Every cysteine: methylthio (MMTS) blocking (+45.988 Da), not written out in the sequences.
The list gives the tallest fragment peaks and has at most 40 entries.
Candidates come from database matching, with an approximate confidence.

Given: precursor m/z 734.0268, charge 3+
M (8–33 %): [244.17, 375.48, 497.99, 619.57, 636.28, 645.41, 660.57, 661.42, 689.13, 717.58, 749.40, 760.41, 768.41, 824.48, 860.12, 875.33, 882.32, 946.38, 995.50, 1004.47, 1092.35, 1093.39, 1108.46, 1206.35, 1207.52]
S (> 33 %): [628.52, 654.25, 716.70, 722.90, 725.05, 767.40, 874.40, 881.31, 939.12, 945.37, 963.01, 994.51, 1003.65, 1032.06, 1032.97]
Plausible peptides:
1. HGEGTATINLNFANDESGKPK (0.99)
PTMs: none
Molecular formula: C93H146N28O34
Monoisotopic mass: 2199.0556 Da
Error: +1.3 ppm
Cleavages seen: 15 of 20
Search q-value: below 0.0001
Source protein: non-specific serine/threonine protein kinase (BEMITA_LOCUS13833, A0A9P0AP93)
Position in protein: 309-329
Observed mass: 2199.059 Da
Order not fixed by the main ion series: G4-T5, E16-K19, P20-K21
Peaks accounted for: 244.17 -> y_2, 497.99 -> b_10^2+, 628.52 -> b_12^2+, 636.28 -> b_7-H2O, 645.41 -> y_6, 654.25 -> b_7, 660.57 -> y_12^2+, 760.41 -> y_7, 767.40 -> b_8, 768.41 -> b_8 M+1, 824.48 -> y_15^2+, 860.12 -> y_16^2+, 874.40 -> y_8, 875.33 -> y_8 M+1, 881.31 -> b_9, 882.32 -> b_9 M+1, 939.12 -> y_18^2+, 945.37 -> y_9, 946.38 -> y_9 M+1, 994.51 -> b_10, 995.50 -> b_10 M+1, 1003.65 -> y_19^2+, 1032.06 -> y_20^2+, 1092.35 -> y_10, 1093.39 -> y_10 M+1, 1108.46 -> b_11, 1206.35 -> y_11, 1207.52 -> y_11 M+1

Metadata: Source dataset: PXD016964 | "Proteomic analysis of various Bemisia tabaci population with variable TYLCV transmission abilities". This sample is of Bemisia tabaci origin. Sample conditions: material: whole adult insects; medium: cotton seedlings. Protein cleavage by trypsin. Data acquired on LTQ Orbitrap Velos. Low-resolution MS/MS; allow 0.5 m/z on fragment masses.